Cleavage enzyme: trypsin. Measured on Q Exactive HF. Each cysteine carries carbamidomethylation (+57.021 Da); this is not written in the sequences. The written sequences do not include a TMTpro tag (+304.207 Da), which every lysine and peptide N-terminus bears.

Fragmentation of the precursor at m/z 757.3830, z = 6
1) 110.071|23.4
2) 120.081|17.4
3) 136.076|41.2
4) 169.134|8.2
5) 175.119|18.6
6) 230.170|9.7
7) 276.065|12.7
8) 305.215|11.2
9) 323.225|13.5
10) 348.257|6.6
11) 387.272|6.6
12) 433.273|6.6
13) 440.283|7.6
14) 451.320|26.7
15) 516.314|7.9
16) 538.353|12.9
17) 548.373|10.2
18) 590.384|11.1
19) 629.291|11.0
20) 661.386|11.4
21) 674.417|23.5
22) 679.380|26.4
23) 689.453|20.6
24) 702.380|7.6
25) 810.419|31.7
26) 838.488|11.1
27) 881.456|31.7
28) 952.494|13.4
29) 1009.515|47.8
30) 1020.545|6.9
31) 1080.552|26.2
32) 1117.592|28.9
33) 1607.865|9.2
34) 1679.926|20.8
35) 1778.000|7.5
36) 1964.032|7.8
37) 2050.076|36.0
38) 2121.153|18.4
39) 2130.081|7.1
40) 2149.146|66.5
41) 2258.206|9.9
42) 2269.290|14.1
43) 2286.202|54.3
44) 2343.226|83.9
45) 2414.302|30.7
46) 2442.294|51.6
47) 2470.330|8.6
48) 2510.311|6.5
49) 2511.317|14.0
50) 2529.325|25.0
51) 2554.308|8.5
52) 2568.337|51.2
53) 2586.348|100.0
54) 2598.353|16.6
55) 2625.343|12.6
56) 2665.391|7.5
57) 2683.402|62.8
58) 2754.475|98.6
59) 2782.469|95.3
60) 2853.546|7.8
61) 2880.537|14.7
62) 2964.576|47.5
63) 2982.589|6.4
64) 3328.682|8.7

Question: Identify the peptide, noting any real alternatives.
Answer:
#1 IRDEDKESTFGYVHGVSGPVVTACDMAGAAMYELVR, confident

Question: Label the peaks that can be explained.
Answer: 110.071: imm H; 120.081: imm F; 136.076: imm Y; 175.119: y1+; 276.065: internal CD; 305.215: tag ion; 387.272: y3+; 516.314: y4+; 679.380: y5+; 810.419: y6+; 881.456: y7+; 952.494: y8+; 1009.515: y9+; 1080.552: y10+; 2050.076: b12+; 2121.153: a13+; 2149.146: b13+; 2258.206: a14+; 2286.202: b14+; 2343.226: b15+; 2414.302: a16+; 2442.294: b16+; 2511.317: b17-H2O+; 2529.325: b17+; 2568.337: b18-H2O+; 2586.348: b18+; 2665.391: b19-H2O+; 2683.402: b19+; 2754.475: a20+; 2782.469: b20+; 2964.576: b22-H2O+; 2982.589: b22+; 3328.682: b25+

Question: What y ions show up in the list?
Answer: y1, y3, y4, y5, y6, y7, y8, y9 and y10.